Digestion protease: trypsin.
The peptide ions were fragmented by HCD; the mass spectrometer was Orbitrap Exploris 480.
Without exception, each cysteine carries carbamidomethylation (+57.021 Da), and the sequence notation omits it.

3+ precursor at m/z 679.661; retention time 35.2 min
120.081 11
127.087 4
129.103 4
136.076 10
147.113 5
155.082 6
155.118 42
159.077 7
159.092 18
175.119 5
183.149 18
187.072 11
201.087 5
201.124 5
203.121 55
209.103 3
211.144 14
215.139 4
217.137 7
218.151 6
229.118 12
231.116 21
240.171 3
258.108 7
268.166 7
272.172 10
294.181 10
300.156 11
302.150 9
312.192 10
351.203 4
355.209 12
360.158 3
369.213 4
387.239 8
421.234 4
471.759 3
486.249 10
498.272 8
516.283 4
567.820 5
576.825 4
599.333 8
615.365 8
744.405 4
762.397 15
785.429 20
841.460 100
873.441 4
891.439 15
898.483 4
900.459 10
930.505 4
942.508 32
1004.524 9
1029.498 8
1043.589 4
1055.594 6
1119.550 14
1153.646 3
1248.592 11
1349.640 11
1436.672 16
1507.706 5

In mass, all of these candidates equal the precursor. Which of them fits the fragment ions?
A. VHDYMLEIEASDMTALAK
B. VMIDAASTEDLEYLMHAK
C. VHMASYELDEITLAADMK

Answer B: VMIDAASTEDLEYLMHAK.

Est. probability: 99%
Assignments: 203.121 (a2) | 231.116 (b2) | 1436.672 (y12) | 762.397 (y6) | 891.439 (y7) | 1119.550 (y9) | 355.209 (y3) | 1349.640 (y11) | 1248.592 (y10) | 300.156 (internal IDA) | 486.249 (y4) | 136.076 (Imm-Y) | 1004.524 (y8) | 599.333 (y5) | 258.108 (internal DAA) | 218.151 (y2) | 201.124 (y2-NH3) | 1507.706 (y13) | 147.113 (y1) | 129.103 (y1-H2O) | 360.158 (internal MID)